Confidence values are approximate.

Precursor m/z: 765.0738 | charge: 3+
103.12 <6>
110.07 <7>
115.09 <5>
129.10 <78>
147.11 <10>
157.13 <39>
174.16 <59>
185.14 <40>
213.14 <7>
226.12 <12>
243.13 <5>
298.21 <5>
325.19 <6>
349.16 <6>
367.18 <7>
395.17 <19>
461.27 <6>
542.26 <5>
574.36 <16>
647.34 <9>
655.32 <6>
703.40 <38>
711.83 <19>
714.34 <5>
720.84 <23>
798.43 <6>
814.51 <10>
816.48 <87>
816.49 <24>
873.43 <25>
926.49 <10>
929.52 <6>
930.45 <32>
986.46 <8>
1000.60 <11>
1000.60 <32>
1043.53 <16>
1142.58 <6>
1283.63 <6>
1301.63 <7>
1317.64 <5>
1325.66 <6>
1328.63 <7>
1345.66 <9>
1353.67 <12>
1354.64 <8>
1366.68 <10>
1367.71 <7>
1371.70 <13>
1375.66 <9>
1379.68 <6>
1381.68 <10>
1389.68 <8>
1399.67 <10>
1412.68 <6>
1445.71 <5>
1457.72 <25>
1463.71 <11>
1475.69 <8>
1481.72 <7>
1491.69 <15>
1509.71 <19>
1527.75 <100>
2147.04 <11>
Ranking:
1. LVSDLAAQQPQVLGPEGTVNEK - probable, 90%
Modifications: none | Molecular formula: C99H165N27O35 | Precursor mass error: +1.5 ppm | Matched intensity: 18% | Cleavages seen: 7 of 21 | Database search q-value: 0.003 | Observed mass: 2292.200 Da | Order taken from the database: L1-Q8, P10-Q11, P15-E16, G17-K22
Fragment ions: 129.10: y1-H2O, 647.34: y6, 798.43: b8, 873.43: y8, 926.49: b9, 930.45: y9, 1043.53: y10, 1142.58: y11, 1367.71: y13

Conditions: Digest: trypsin.